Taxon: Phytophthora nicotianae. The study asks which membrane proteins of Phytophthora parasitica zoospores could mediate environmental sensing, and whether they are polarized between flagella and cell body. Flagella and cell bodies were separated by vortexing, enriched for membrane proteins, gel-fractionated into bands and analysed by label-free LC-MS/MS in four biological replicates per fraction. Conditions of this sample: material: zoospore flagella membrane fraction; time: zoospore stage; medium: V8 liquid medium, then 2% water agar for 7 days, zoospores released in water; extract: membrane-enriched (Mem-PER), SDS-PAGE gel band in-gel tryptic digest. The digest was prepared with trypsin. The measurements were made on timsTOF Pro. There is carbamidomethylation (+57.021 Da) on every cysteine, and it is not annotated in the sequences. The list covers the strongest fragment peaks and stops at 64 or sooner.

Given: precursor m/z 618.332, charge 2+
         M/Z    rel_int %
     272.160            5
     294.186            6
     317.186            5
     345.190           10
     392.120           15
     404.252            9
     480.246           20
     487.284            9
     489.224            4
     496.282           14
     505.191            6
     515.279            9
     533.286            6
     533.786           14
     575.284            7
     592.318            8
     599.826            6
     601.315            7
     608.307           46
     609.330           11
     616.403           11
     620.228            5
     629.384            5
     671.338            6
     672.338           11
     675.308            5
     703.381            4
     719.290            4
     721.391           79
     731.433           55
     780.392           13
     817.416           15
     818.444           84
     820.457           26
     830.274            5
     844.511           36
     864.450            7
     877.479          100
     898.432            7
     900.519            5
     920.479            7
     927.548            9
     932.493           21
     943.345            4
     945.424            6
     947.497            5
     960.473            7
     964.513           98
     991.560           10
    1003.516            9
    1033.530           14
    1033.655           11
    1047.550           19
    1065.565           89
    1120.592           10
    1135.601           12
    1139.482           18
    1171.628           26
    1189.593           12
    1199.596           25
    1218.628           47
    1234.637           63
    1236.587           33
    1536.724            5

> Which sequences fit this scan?
GITSGVIQADFK (0.90)

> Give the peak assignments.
[(877.479, "y8"), (964.513, "y9"), (1065.565, "y10"), (721.391, "y6"), (608.307, "y5"), (820.457, "y7"), (480.246, "y4"), (1047.550, "y10-H2O"), (609.330, "prec-H2O²⁺"), (515.279, "b6"), (533.286, "y10²⁺"), (294.186, "y2"), (947.497, "y9-NH3"), (272.160, "b3"), (703.381, "y6-H2O")]

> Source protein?
N-acetyl-gamma-glutamyl-phosphate reductase (L917_13802, W2KNT2), residues 183 to 194 (shared; other genes: 5).